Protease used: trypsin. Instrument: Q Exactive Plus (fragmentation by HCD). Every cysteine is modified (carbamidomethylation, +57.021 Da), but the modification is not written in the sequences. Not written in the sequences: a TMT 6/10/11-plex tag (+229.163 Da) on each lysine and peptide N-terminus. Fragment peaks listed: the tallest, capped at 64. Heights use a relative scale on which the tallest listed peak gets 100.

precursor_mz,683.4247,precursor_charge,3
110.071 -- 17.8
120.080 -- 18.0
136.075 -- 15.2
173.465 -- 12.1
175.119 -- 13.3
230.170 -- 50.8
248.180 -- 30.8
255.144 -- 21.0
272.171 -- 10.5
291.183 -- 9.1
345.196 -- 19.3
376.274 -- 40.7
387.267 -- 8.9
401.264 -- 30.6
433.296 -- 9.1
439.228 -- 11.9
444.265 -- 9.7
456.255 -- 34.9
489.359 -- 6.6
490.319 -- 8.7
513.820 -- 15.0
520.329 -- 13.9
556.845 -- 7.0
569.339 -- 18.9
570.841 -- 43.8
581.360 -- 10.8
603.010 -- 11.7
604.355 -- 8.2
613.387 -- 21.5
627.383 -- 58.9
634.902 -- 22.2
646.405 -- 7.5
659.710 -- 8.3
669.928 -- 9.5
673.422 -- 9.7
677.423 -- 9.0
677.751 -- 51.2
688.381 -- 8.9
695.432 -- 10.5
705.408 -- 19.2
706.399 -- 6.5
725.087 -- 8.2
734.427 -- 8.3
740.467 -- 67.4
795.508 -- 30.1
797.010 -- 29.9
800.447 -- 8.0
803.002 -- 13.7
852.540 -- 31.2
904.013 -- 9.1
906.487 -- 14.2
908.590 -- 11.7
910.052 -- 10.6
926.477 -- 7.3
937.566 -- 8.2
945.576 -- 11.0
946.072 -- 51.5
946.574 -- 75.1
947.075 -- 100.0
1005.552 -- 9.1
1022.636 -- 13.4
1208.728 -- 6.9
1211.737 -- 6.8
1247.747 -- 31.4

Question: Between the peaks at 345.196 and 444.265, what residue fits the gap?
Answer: The observed gap, 99.069, agrees with the residue mass of valine (V), 99.068.

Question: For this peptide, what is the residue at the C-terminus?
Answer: Arginine [R].

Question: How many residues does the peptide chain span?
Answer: 14 amino acid residues.

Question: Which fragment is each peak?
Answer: 175.119 is y1; 272.171 is y2; 456.255 is y4; 569.339 is y5; 795.508 is y7; 908.590 is y8; 1022.636 is y9; 1247.747 is y11; 803.002 is y12 2+; 852.540 is y13 2+; 345.196 is b1; 444.265 is b2; 401.264 is b3 2+; 513.820 is b5 2+; 570.841 is b6 2+; 627.383 is b7 2+; 740.467 is b9 2+; 797.010 is b10 2+; 255.144 is y2-NH3; 439.228 is y4-NH3; 677.423 is precursor-H2O 3+; 677.751 is precursor-NH3 3+; 230.170 is intact tag

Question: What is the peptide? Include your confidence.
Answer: DVKPQNLLLLPSPR (99%)

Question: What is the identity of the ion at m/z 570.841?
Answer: m/z: 570.841 | Ion: b6 2+ | Description: the first 6 residues (DVKPQN), charge 2+